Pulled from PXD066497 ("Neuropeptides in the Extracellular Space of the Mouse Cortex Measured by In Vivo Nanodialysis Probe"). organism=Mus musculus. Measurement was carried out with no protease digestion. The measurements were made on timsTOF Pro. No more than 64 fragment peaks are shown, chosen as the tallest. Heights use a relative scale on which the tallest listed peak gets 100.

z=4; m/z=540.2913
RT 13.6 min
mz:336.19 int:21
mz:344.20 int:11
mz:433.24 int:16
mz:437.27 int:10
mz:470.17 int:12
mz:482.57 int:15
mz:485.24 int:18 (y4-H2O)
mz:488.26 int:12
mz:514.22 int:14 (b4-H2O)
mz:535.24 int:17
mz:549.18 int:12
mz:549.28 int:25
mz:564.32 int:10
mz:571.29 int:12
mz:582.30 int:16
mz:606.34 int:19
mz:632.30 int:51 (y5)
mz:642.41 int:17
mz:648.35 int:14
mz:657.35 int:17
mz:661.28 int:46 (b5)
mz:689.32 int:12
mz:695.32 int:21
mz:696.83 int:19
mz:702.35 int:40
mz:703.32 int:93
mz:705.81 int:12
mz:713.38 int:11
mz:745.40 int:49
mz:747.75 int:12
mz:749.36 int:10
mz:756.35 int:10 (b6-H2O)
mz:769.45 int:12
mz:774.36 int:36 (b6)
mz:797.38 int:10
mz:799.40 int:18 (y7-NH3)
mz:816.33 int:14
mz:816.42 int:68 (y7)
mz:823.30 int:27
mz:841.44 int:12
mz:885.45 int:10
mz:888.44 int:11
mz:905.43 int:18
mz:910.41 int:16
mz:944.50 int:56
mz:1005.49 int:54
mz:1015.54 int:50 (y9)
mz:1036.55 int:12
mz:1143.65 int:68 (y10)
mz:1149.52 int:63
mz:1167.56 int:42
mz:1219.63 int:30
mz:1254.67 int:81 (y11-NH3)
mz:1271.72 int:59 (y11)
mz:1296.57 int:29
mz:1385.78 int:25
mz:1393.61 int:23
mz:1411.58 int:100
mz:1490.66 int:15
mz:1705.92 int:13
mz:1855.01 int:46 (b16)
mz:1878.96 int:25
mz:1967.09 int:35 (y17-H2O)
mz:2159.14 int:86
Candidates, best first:
- [+42.0106]-MEKTELIQKAKLAEQAER (good)
Modifications: acetylation on the N-terminus
Intensity explained: 33%
Bond coverage: 8 of 17
Protein match: 14-3-3 protein theta (Ywhaq, P68254)
Stretches of unproven order: M1-E5, A10-K11, L12-A13, E14-A16, E17-R18